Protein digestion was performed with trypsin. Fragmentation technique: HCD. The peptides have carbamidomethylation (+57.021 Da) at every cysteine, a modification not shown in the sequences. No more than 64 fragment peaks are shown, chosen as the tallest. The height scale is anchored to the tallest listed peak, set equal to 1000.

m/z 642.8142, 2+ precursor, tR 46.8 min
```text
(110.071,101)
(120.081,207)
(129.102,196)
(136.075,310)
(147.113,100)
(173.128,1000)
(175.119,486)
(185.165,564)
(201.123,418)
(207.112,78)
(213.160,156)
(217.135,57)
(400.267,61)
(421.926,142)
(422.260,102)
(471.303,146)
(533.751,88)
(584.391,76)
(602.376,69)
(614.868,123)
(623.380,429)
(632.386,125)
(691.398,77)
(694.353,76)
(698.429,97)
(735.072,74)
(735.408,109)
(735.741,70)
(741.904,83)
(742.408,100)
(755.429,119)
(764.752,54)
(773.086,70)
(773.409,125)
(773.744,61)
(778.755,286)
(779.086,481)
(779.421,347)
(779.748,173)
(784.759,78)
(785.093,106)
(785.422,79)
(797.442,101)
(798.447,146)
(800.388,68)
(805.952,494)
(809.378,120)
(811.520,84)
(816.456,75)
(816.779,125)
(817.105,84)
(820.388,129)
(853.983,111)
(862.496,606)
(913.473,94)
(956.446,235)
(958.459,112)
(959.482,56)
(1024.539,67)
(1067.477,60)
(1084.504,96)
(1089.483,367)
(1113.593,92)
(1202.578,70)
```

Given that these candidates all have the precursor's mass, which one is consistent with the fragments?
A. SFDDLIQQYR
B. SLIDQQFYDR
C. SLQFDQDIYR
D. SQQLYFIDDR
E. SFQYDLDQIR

Selected: C, SLQFDQDIYR.

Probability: 99%
Fragment matches: y1 at 175.119 | y5 at 694.353 | y6 at 809.378 | y7 at 956.446 | y8 at 1084.504 | b2 at 201.123 | y8-NH3 at 1067.477 | y8-H2O++ at 533.751 | a2 at 173.128 | imm F at 120.081 | imm Y at 136.075
Apparently also in the isolation window: SLLTQVRAEDLNIAPRK [z=3] - y1 at 147.113 | y3 at 400.267 | y4 at 471.303 | y5 at 584.391 | y6 at 698.429 | b10 at 1113.593